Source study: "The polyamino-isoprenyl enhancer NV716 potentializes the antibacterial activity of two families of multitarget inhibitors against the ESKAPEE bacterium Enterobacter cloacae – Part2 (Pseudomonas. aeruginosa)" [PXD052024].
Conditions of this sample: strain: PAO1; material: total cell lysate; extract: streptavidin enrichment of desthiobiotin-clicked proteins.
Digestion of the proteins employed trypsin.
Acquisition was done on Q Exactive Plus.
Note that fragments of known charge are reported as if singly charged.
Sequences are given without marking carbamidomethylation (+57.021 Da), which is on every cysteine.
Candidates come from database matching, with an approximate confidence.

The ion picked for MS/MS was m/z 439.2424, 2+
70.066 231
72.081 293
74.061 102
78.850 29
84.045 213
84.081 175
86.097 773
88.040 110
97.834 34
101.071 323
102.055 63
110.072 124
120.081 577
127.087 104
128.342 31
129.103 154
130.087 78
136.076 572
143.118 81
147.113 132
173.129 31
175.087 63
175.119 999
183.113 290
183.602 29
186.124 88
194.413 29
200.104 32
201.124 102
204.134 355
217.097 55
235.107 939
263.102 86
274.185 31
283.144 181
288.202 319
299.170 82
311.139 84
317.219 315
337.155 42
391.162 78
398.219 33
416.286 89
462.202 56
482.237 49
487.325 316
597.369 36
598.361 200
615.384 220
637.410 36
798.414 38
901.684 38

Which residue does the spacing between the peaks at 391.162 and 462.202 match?
The spacing comes out at 71.040. That corresponds to alanine (A), residue mass 71.037.

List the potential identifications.
DFQAVIGK, very strong, 99%

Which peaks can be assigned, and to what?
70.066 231 unassigned
72.081 293 V immonium
74.061 102 unassigned
78.850 29 unassigned
84.045 213 Q-17 immonium
84.081 175 K-17 immonium
86.097 773 L/I immonium
88.040 110 a1
97.834 34 unassigned
101.071 323 Q immonium
102.055 63 unassigned
110.072 124 unassigned
120.081 577 F immonium
127.087 104 unassigned
128.342 31 unassigned
129.103 154 y1-18
130.087 78 y1-17
136.076 572 unassigned
143.118 81 unassigned
147.113 132 y1
173.129 31 unassigned
175.087 63 unassigned
175.119 999 unassigned
183.113 290 unassigned
183.602 29 unassigned
186.124 88 y2-18
194.413 29 unassigned
200.104 32 internal QA
201.124 102 unassigned
204.134 355 y2
217.097 55 unassigned
235.107 939 a2
263.102 86 b2
274.185 31 unassigned
283.144 181 unassigned
288.202 319 unassigned
299.170 82 internal QAV
311.139 84 unassigned
317.219 315 y3
337.155 42 unassigned
391.162 78 b3
398.219 33 unassigned
416.286 89 y4
462.202 56 b4
482.237 49 unassigned
487.325 316 y5
597.369 36 unassigned
598.361 200 y6-17
615.384 220 y6
637.410 36 unassigned
798.414 38 unassigned
901.684 38 unassigned

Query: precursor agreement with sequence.
From the calculated m/z, 439.2425, an error of -0.3 ppm follows.

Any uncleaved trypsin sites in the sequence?
None present.

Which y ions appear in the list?
y1, y2, y3, y4, y5 and y6.